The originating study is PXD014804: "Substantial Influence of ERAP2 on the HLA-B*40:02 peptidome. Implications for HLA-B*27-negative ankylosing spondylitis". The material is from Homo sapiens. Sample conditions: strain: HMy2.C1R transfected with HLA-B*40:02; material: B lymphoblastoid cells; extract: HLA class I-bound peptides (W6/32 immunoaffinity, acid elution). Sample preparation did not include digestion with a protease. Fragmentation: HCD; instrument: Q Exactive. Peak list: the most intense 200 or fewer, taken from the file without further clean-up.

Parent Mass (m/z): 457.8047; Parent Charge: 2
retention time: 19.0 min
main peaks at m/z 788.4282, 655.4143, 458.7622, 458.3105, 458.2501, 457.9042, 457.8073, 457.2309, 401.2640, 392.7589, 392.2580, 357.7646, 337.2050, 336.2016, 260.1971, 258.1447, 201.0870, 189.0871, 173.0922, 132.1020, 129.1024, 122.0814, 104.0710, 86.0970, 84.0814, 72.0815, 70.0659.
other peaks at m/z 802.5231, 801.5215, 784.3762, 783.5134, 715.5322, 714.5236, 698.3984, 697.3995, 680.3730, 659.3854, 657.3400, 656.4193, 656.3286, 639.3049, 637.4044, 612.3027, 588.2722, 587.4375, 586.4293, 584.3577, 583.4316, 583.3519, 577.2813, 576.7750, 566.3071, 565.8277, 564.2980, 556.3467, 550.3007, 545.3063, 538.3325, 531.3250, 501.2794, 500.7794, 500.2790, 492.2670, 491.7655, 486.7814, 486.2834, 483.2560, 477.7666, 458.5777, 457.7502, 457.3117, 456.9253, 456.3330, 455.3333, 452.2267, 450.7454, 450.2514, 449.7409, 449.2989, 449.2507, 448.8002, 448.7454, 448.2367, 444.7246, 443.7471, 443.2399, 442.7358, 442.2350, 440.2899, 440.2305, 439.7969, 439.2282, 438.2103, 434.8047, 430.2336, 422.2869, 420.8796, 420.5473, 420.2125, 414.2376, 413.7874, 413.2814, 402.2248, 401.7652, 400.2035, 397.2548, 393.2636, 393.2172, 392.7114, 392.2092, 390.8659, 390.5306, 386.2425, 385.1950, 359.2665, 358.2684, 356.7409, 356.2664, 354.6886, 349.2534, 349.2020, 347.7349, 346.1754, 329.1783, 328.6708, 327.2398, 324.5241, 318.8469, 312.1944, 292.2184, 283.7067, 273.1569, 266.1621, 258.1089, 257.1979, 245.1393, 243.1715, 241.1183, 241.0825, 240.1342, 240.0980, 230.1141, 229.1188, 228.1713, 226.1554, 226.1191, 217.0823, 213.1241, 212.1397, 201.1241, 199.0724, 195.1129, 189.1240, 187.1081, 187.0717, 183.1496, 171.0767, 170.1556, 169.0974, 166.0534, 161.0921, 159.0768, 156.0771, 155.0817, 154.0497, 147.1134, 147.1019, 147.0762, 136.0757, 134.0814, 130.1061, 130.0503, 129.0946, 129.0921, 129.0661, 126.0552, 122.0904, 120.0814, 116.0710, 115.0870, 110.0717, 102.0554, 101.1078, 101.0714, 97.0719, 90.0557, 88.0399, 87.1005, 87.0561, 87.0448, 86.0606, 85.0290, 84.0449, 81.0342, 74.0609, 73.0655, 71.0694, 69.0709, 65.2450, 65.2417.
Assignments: y1+ +I = 132.1020, y2+ +K = 260.1971, y3+ +V = 359.2665, y5+ +KV = 586.4293, y6+ +K = 714.5236, y6++ = 357.7646, y7++ +E = 422.2869, b2+ +AE = 201.0870, b3+ +K = 329.1783, b5+ +KV = 556.3467, b6+ +V = 655.4143, b7+ +K = 783.5134, b7++ = 392.2580, y2-NH3+ = 243.1715, y6-NH3++ = 349.2534, y7-H2O++ = 413.2814, b5-H2O+ = 538.3325, b6-H2O+ = 637.4044, a2+ = 173.0922, p-H2O++ = 448.8002, p++ = 457.8073, internal KVV = 327.2398, internal KKV = 356.2664, internal EKK = 386.2425, internal KKVV = 455.3333, immonium V = 72.0815, immonium E-H2O = 84.0449, immonium K-NH3 = 84.0814, immonium L/I = 86.0970, immonium K = 101.1078, immonium E = 102.0554, immonium L/I 13C = 87.1005, y6++ 13C = 358.2684, b7++ 13C = 392.7589, b7++ 13C2 = 393.2636, internal KKVV 13C = 456.3330, p++ 13C = 458.3105, y5+ 13C = 587.4375, b6+ 13C = 656.4193, y6+ 13C = 715.5322
Likeliest peptide: AEKKVVKI
Probability: 99%
Theoretical neutral mass: 913.5961 Da
Error: -1.3 ppm
Explained intensity: 37%
Bonds covered: 6 of 7
Source protein: SAP domain-containing ribonucleoprotein (SARNP, P82979)
Residues: 86-93
Taxon: Homo sapiens
Neutral mass: 913.595 Da
Stretches of unproven order: K4-V5